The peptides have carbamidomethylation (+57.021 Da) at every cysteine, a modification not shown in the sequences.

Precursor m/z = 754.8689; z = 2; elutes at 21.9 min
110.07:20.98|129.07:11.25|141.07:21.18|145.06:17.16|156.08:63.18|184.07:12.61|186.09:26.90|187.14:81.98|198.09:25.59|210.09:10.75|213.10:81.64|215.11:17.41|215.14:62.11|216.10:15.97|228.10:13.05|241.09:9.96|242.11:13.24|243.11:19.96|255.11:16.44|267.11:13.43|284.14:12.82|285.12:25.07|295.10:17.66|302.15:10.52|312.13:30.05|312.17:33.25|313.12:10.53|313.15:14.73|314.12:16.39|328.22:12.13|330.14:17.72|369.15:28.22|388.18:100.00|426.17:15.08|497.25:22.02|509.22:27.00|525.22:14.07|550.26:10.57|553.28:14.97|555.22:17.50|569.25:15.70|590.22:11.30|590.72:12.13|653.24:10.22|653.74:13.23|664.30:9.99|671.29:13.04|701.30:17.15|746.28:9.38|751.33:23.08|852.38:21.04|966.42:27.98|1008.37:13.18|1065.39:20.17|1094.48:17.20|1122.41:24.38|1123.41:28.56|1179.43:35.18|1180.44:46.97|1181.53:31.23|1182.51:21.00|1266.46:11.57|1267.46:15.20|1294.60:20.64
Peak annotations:
mz,ion
187.14,a2
215.14,b2
312.13,internal SQN-H2O
966.42,y9
751.33,y7
852.38,y8
1294.60,y12
330.14,internal SQN
1094.48,y10
328.22,b3
550.26,y5
664.30,y6
Leading candidate: TILSQNTSNSNSSR
Match probability: 99%
Alternatives: none found
PTMs: none
Molecular formula: C58H101N21O26
Calculated monoisotopic mass: 1507.7227 Da
Bond coverage: 8 of 13
Organism: Phaffia rhodozyma
Residues whose order the peaks leave open: T1-I2, S10-R14

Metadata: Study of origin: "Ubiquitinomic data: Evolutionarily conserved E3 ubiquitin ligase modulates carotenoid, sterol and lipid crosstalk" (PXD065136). This sample is of Phaffia rhodozyma origin. Experimental condition: strain: CBS 6938; material: cells; time: 12 h culture; extract: K-ε-GG ubiquitin remnant peptide enrichment. Enzyme: trypsin. Which instrument and fragmentation? Q Exactive HF-X and HCD.